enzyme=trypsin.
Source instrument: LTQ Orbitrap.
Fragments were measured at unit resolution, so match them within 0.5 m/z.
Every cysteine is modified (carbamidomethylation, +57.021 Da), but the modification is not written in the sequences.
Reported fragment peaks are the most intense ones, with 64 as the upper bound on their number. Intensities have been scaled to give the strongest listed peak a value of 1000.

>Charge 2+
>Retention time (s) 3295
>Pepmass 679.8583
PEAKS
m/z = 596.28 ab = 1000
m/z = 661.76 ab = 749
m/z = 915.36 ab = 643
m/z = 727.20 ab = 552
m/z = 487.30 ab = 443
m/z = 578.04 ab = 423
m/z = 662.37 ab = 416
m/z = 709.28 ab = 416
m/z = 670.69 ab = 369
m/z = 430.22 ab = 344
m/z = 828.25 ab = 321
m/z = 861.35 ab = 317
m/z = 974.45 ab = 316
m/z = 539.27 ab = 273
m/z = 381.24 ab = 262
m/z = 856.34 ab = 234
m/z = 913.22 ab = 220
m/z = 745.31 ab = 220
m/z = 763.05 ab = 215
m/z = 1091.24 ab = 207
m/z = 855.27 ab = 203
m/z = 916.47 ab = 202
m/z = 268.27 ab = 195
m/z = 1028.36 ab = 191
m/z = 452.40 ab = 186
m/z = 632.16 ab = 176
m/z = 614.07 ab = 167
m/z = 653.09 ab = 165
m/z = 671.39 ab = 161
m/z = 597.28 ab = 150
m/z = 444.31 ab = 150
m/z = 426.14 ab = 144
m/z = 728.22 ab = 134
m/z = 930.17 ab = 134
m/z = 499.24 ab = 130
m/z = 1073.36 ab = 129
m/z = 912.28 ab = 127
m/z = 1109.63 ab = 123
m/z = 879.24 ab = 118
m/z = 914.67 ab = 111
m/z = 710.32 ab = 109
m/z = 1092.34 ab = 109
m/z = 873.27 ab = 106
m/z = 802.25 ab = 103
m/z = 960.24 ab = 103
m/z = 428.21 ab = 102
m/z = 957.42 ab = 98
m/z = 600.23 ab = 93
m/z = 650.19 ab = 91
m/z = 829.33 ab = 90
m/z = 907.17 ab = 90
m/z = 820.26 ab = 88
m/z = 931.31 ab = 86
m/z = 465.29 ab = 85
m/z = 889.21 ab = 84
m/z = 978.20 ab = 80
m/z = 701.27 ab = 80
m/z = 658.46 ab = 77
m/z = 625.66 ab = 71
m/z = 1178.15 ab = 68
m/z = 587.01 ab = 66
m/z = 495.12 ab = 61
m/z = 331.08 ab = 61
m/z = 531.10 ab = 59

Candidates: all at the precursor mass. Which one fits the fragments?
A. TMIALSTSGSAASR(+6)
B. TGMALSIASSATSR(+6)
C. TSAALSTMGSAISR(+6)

Selected: C, TSAALSTMGSAISR(+6).

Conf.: secure
Annotated peaks: 268.27: y2+; 381.24: y3+; 452.40: y4+; 539.27: y5+; 596.28: y6+; 727.20: y7+; 828.25: y8+; 915.36: y9+; 1028.36: y10+; 331.08: b4+; 444.31: b5+; 531.10: b6+; 632.16: b7+; 820.26: b9+; 907.17: b10+; 978.20: b11+; 426.14: b5-H2O+; 614.07: b7-H2O+; 745.31: b8-H2O+; 802.25: b9-H2O+; 889.21: b10-H2O+; 960.24: b11-H2O+; 1073.36: b12-H2O+; 670.69: precursor-H2O++; 597.28: y6+ isotope; 728.22: y7+ isotope; 829.33: y8+ isotope; 916.47: y9+ isotope